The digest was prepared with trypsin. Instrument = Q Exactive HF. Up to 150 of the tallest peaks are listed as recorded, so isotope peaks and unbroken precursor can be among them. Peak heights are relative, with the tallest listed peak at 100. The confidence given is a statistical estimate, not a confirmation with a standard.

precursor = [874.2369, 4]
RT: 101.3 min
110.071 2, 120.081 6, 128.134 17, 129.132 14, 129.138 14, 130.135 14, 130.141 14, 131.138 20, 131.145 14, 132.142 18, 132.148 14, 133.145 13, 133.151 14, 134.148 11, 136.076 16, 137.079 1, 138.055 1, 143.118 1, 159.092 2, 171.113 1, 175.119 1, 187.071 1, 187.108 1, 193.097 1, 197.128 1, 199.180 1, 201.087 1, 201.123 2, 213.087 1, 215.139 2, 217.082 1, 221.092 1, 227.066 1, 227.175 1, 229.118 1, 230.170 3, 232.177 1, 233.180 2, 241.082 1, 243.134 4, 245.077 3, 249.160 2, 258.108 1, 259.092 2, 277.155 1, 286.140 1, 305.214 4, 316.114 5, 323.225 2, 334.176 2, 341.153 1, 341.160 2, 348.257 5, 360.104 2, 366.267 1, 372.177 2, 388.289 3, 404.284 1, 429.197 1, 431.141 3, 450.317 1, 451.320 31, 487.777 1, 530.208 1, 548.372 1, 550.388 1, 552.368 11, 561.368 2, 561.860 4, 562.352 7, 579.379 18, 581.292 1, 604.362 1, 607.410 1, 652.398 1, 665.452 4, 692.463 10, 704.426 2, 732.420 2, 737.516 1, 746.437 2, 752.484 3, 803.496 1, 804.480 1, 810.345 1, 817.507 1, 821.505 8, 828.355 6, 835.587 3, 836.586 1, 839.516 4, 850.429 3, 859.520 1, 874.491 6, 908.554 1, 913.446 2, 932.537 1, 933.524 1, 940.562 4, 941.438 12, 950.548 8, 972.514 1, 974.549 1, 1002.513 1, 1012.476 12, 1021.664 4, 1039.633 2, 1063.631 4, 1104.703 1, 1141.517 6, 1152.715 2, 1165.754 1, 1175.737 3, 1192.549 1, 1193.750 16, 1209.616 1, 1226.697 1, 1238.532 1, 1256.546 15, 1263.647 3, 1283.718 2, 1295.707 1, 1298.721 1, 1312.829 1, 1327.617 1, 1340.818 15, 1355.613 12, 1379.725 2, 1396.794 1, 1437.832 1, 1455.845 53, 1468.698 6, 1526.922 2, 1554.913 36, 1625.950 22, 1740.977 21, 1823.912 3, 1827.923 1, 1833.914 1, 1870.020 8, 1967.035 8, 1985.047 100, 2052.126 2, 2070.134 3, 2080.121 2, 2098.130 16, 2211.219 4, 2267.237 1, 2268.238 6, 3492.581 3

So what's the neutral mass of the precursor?
The neutral mass is 3492.918 Da, from (m/z − 1.00728) × 4.

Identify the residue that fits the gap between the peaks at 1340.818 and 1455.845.
Peak-to-peak difference 115.027; matches aspartate (D), residue mass 115.027.

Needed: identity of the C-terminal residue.
Lysine, i.e. K.

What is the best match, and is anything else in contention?
[TMTpro]-K[TMTpro]VGQTAFDVADEDILGYLEELQK[TMTpro]
How sure: 0.99
Alternative assignments: none in contention

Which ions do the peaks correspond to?
immonium F 120.081, tag reporter 128.134, tag reporter 129.132, tag reporter 129.138, tag reporter 130.135, tag reporter 130.141, tag reporter 131.138, tag reporter 131.145, tag reporter 132.142, tag reporter 132.148, tag reporter 133.145, tag reporter 133.151, tag reporter 134.148, immonium Y 136.076, immonium Y isotope 137.079, int VA-CO 143.118, int VA 171.113, int AD 187.071, int GY-CO 193.097, int IL-CO 199.180, int DI-CO 201.123, int LE-CO 215.139, int DE-CO 217.082, int GY 221.092, int DE-H2O 227.066, int IL 227.175, int DI 229.118, int EE-H2O 241.082, int LE 243.134, int DE 245.077, int YL-CO 249.160, int EE 259.092, int YL 277.155, int DVA 286.140, intact tag 305.214, int ADE 316.114, int LGY 334.176, int DED 360.104, int LEE 372.177, int ADED 431.141, y1 451.320, y2-H2O 561.368, b5 2+ 561.860, y2-NH3 562.352, y2 579.379, y3 692.463, b1 737.516, y10-H2O 2+ 746.437, y4-H2O 803.496, y4-NH3 804.480, y4 821.505, y5-H2O 932.537, y5-NH3 933.524, y5 950.548, b4 1021.664, y6 1063.631, b5-H2O 1104.703, a6 1165.754, b6-H2O 1175.737, b6 1193.750, y7 1226.697, y8 1283.718, a7 1312.829, b7 1340.818, y9 1396.794, b8-H2O 1437.832, b8 1455.845, a9 1526.922, b9 1554.913, b10 1625.950, b11 1740.977, b12 1870.020, b13-H2O 1967.035, b13 1985.047, a14 2070.134, b14-H2O 2080.121, b14 2098.130, b15 2211.219, b16 2268.238